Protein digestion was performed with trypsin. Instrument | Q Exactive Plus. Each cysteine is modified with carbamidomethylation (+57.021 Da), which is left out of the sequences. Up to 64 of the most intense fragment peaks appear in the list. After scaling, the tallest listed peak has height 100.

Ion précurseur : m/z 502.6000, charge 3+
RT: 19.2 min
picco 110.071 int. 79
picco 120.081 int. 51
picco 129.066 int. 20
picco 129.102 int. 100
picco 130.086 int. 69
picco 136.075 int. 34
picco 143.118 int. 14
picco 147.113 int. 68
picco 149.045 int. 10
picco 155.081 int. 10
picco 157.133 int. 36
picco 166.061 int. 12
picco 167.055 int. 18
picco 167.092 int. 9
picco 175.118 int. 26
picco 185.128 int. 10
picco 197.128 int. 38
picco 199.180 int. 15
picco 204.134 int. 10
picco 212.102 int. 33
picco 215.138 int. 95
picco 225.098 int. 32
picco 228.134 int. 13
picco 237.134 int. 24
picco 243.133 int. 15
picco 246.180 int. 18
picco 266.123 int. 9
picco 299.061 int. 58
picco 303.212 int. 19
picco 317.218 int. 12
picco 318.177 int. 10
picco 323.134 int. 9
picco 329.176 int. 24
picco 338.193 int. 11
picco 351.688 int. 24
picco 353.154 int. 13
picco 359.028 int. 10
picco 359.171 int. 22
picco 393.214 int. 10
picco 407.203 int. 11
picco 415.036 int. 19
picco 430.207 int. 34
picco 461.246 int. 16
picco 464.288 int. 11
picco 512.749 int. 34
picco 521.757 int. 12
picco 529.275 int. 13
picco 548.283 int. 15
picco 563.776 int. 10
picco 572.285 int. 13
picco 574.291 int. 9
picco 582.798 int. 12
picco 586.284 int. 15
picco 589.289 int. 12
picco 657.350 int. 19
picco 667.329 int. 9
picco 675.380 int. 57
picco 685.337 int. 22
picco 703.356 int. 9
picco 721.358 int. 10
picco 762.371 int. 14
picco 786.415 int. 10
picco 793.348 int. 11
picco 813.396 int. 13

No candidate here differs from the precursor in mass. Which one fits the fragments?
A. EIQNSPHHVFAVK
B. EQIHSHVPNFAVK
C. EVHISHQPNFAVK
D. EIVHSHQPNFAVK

The answer is D.

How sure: high
Annotation: 110.071: imm(H), 120.081: imm(F), 129.102: y1-H2O, 130.086: y1-NH3, 147.113: y1, 212.102: int(PN), 215.138: a2, 225.098: int(HS), 237.134: int(VH), 243.133: b2, 246.180: y2, 266.123: int(HQ), 317.218: y3, 338.193: y6(2+), 353.154: int(SHQ), 359.171: int(PNF), 407.203: b7-H2O(2+), 430.207: int(PNFA), 461.246: b4-H2O, 464.288: y4, 512.749: b9-H2O(2+), 521.757: b9(2+), 529.275: int(PNFAV), 548.283: b5-H2O, 574.291: y10-NH3(2+), 582.798: y10(2+), 586.284: b10-H2O(2+), 675.380: y6, 685.337: b6-H2O, 703.356: b6, 786.415: y7-NH3, 813.396: b7-H2O